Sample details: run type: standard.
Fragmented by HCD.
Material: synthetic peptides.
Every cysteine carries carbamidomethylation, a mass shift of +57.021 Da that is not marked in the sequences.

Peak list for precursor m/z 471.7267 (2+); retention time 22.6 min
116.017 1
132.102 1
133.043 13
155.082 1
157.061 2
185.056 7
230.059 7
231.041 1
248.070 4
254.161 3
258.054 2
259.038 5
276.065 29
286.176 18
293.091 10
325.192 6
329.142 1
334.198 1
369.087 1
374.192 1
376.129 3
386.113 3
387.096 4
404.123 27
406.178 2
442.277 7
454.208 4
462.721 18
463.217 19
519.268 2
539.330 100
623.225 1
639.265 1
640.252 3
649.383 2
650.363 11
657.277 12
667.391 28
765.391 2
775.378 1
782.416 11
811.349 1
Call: CDQPRPGL (0.99)
Mods: only the fixed ones; Theoretical neutral mass: 941.4389 Da; Explained intensity: 87%; Observed mass: 941.439 Da; Residues whose order the peaks leave open: P6-G7
Peaks accounted for: 132.10 [y1+] | 286.18 [y3+] | 442.28 [y4+] | 539.33 [y5+] | 667.39 [y6+] | 334.20 [y6++] | 782.42 [y7+] | 276.07 [b2+] | 404.12 [b3+] | 657.28 [b5+] | 329.14 [b5++] | 811.35 [b7+] | 406.18 [b7++] | 650.36 [y6-NH3+] | 765.39 [y7-NH3+] | 258.05 [b2-H2O+] | 386.11 [b3-H2O+] | 387.10 [b3-NH3+] | 639.27 [b5-H2O+] | 640.25 [b5-NH3+] | 133.04 [a1+] | 248.07 [a2+] | 376.13 [a3+] | 462.72 [p-H2O++] | 463.22 [p-NH3++] | 155.08 [internal-PG] | 254.16 [internal-PR]